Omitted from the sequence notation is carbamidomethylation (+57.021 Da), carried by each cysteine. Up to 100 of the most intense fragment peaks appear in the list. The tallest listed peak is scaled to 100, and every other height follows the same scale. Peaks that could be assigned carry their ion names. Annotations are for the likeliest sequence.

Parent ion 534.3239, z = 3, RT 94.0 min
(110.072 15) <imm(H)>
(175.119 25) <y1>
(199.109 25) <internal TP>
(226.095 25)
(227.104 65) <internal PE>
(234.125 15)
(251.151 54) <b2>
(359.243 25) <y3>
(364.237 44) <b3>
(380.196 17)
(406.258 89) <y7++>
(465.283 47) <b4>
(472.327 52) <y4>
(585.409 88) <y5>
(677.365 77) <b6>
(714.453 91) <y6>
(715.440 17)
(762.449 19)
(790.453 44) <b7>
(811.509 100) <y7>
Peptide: IHITPDIPEILLAR
Est. probability: 99%
Modifications: none | Molecular formula: C74H125N19O20 | Error: +9.4 ppm | Protein match: Nebulin isoform X1 (NEB, A0ABM5F1Q5) | Location: 2000-2013 | Organism: Pogona vitticeps | Order not fixed by the main ion series: I1-H2, P5-D6, L12-A13

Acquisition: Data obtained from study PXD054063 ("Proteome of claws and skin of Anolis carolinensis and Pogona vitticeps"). The study covers Anolis carolinensis and Pogona vitticeps. Sample conditions: material: back skin. Protease: trypsin. Fragmentation by HCD; spectra measured on Orbitrap Exploris 480.